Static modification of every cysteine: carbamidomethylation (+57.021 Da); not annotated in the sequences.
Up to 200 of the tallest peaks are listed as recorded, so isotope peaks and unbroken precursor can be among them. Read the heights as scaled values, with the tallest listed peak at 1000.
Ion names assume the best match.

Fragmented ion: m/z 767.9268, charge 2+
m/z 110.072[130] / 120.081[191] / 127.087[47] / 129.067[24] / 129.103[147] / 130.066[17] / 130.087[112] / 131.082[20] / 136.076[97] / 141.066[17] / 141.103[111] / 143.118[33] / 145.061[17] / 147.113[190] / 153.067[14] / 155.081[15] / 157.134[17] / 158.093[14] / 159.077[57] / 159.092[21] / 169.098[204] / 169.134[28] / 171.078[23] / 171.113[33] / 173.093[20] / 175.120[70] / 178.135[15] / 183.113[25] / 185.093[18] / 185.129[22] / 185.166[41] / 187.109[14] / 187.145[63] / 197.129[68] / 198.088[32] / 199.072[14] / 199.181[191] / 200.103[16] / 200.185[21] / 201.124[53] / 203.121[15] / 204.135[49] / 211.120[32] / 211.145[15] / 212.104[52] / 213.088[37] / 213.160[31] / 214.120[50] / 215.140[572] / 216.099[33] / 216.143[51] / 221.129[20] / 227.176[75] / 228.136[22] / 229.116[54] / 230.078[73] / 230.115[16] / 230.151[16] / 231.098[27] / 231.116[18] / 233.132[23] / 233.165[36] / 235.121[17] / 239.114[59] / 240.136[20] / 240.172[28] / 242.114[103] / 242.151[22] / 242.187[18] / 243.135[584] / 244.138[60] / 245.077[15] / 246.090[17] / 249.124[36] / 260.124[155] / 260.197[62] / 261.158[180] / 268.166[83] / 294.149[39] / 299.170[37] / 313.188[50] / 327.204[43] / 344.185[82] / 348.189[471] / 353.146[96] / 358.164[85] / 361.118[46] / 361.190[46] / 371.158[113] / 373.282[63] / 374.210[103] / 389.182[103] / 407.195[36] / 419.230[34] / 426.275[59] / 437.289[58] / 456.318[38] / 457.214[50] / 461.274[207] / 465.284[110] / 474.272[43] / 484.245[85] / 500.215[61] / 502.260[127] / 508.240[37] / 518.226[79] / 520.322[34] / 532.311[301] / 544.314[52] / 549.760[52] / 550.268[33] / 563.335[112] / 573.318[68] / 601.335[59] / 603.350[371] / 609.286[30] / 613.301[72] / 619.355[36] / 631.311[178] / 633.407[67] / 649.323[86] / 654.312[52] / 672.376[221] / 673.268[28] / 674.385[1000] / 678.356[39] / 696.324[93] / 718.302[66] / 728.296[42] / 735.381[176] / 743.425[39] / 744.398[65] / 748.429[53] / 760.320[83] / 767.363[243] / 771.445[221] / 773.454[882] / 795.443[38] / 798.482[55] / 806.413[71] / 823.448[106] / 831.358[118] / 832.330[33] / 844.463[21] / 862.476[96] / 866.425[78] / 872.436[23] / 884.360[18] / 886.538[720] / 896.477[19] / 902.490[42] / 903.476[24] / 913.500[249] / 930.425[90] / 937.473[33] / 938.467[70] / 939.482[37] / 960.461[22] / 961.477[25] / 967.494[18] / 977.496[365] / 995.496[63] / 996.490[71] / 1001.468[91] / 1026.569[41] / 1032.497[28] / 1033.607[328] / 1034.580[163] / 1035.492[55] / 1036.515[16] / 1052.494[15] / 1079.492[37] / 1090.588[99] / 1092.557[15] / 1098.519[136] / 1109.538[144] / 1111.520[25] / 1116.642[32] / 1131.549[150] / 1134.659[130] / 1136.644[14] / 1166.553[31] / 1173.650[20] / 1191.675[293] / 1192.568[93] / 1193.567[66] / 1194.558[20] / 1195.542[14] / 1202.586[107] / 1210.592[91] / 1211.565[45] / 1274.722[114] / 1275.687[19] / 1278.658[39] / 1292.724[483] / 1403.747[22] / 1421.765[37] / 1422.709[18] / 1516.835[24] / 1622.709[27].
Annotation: y1+ +K = 147.11, y2+ +G = 204.14, y3+ +G = 261.16, y4+ +S = 348.19, y5+ +I = 461.27, y6+ +A = 532.31, y7+ +A = 603.35, y8+ +A = 674.39, y9+ +V = 773.45, y10+ +L = 886.54, y11+ +F = 1033.61, y12+ +T = 1134.66, y13+ +G = 1191.68, y14+ +T = 1292.72, y15+ +E = 1421.77, b2+ +IE = 243.14, b3+ +T = 344.19, b6+ +GTF = 649.32, y1-H2O+ = 129.10, y1-NH3+ = 130.09, y2-NH3+ = 187.11, y12-H2O+ = 1116.64, y14-NH3+ = 1275.69, y15-H2O+ = 1403.75, b5-H2O+ = 484.25, b6-H2O+ = 631.31, b7-H2O+ = 744.40, a2+ = 215.14, internal-TG-CO = 131.08, internal-TG-H2O = 141.07, internal-VA-CO = 143.12, internal-SG = 145.06, internal-AI-CO = 157.13, internal-TG = 159.08, internal-VA = 171.11, internal-IS-H2O = 183.11, internal-AI = 185.13, internal-LV-CO = 185.17, internal-IS = 201.12, internal-ET-H2O = 213.09, internal-LV = 213.16, internal-AAA = 214.12, internal-TF-CO = 221.13, internal-ET = 231.10, internal-TGT-H2O = 242.11, internal-VAA = 242.15, internal-TF = 249.12, internal-TGT = 260.12, internal-VAAA = 313.19, internal-AAAI = 327.20, internal-TGTF = 407.20, internal-GTFL = 419.23, immonium F = 120.08, a2+ isotope = 216.14, b2+ isotope = 244.14
Sequence: IETGTFLVAAAISGGK
Confidence: secure
Other contenders: -
Modifications: none
Chemical formula: C69H115N17O22
Calculated mass: 1533.8403 Da
Error: -0.8 ppm
Intensity explained: 50%
Backbone bonds with an ion: 15 of 15
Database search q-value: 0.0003
Order not shown by the fragments: none

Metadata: Sample species: Enterobacter cloacae. Sample details: strain: ATCC 23355; material: cell lysate; extract: streptavidin enrichment of click-labelled proteins. Cleaved with trypsin. The measurements were made on Q Exactive Plus. Processing: isotope clusters collapsed and converted to charge 1; other peaks left as measured.